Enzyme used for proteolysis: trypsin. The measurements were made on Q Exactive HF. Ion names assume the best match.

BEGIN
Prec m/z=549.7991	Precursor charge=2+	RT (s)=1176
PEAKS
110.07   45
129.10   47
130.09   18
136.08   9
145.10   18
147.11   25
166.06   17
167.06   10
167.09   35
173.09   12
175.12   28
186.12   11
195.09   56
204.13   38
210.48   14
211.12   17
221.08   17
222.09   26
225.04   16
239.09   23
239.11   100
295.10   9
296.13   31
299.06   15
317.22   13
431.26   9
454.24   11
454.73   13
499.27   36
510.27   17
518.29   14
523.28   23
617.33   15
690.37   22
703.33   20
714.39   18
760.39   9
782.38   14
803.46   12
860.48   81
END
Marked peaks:
110.07,imm. H
129.10,y1-H2O
130.09,y1-NH3
145.10,internal TA-CO
147.11,y1
167.09,internal HG-CO
173.09,internal TA
186.12,y2-H2O
195.09,internal HG
204.13,y2
211.12,a2
239.11,b2
296.13,b3
317.22,y3
431.26,y4
499.27,y10^2
510.27,b5
518.29,y5
690.37,y7
782.38,b8
803.46,y8
860.48,y9
Sequence: THGLTASNLGK
ID confidence: high
Modifications: none
Formula: C46H79N15O16
Calculated mass: 1097.5829 Da
Error: +0.7 ppm
Intensity explained: 69%
Bonds covered: 10 of 10
Order not fixed by the main ion series: none